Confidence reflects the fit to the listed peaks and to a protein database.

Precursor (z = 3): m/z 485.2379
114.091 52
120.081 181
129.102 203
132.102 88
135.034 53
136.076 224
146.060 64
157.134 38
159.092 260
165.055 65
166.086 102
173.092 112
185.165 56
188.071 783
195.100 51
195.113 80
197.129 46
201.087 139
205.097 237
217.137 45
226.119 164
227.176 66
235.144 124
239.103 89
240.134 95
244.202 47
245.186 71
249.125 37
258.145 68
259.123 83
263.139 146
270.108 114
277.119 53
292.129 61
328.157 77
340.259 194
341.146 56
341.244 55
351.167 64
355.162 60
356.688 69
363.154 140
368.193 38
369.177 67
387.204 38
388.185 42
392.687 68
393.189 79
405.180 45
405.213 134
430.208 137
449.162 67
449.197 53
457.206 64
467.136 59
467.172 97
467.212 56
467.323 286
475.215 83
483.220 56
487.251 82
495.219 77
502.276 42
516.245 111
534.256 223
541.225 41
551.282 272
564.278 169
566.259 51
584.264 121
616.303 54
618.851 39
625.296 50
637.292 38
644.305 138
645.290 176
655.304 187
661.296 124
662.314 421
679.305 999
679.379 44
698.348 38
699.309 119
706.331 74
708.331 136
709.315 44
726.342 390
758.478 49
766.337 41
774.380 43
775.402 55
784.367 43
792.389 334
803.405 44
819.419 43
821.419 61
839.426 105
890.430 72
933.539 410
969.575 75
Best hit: KEFEQIDKSGSW
Probability: 0.99
Modified residues: none
Precursor error: +2.3 ppm
Bonds covered: 8 of 11
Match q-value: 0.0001
Measured neutral mass: 1452.692 Da
Interpreted peaks: y1 205.097, y2 292.129, y5 564.278, y6 679.305, y7 792.389, b2 258.145, b3 405.213, b4 534.256, b5 662.314, b6 775.402, b7 890.430, y6-H2O 661.296, y7-H2O 774.380, b2-H2O 240.134, b3-H2O 387.204, b3-NH3 388.185, b4-H2O 516.245, b5-H2O 644.305, b5-NH3 645.290, b11-H2O++ 616.303, internal FEQ 405.180, F immonium 120.081, W immonium 159.092

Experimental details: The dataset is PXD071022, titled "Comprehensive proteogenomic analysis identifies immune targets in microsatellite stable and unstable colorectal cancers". Species sampled: Homo sapiens. HLA class I immunopeptidomics of primary colorectal tumours was combined with matched RNA-seq. The aim was to find tumour-associated and aberrantly expressed tumour-specific antigens, and to test whether microsatellite-stable tumours are antigen poor compared with microsatellite-unstable ones. Each tumour gave one immunoprecipitation, injected twice. Recorded for this sample: material: primary tumor tissue (sigmoid colon); clinical group: colon adenocarcinoma; extract: HLA class I peptides (W6/32 immunoprecipitation). Measurement was carried out with no protease digestion. Instrument for these spectra: Orbitrap Ascend.